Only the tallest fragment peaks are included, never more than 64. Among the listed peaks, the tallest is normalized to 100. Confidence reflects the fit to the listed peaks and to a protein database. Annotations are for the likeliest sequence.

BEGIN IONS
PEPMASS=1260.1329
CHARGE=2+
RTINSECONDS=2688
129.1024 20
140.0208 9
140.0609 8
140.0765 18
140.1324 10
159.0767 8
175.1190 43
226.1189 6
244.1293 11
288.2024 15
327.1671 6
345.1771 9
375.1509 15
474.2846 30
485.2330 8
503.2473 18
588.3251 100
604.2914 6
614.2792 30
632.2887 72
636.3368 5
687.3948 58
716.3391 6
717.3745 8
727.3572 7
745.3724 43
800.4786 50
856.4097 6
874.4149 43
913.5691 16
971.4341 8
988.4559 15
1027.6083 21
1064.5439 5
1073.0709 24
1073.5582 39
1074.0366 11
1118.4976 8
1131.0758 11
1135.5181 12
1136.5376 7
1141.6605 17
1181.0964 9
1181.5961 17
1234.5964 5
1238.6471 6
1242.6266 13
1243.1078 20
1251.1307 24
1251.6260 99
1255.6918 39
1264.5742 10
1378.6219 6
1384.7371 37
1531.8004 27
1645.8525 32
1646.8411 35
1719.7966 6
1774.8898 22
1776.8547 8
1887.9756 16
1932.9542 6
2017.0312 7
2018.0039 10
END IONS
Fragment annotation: b2 159.0767, y1 175.1190, internal-DK 244.1293, y2 288.2024, internal-TDK-H2O 327.1671, internal-TDK 345.1771, b4 375.1509, y3 474.2846, b5-H2O 485.2330, b5 503.2473, y4 588.3251, a6 604.2914, b6-H2O 614.2792, b6 632.2887, y5 687.3948, a7 717.3745, b7-H2O 727.3572, b7 745.3724, y6 800.4786, b8-H2O 856.4097, b8 874.4149, y7 913.5691, b9-NH3 971.4341, b9 988.4559, y8 1027.6083, y17-NH3^2 1064.5439, y17^2 1073.0709, b10-NH3 1118.4976, b10 1135.5181, y9 1141.6605, y19^2 1181.0964, y19^2 iso1 1181.5961, parent-H2O^2 1251.1307, parent-NH3^2 1251.6260, y10 1255.6918, b11 1264.5742, b12 1378.6219, y11 1384.7371, y12 1531.8004, y13 1645.8525, b15 1719.7966, y14 1774.8898, y15 1887.9756, y16 2017.0312
Match: SATDKELENFENNNLLVNWIR (prob. 99%)
Calculated mass: 2518.2452 Da
Error: +2.4 ppm
Intensity explained: 81%
Cleavages seen: 18 of 20
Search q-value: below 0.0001
Neutral mass: 2518.251 Da
Order taken from the database: S1-A2, T3-D4

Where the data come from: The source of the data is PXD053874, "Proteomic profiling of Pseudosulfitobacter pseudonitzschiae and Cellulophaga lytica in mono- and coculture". The study covers Cellulophaga lytica and Pseudosulfitobacter pseudonitzschiae. Digestion was done with trypsin. Spectra were recorded on Orbitrap Exploris 480 using HCD fragmentation.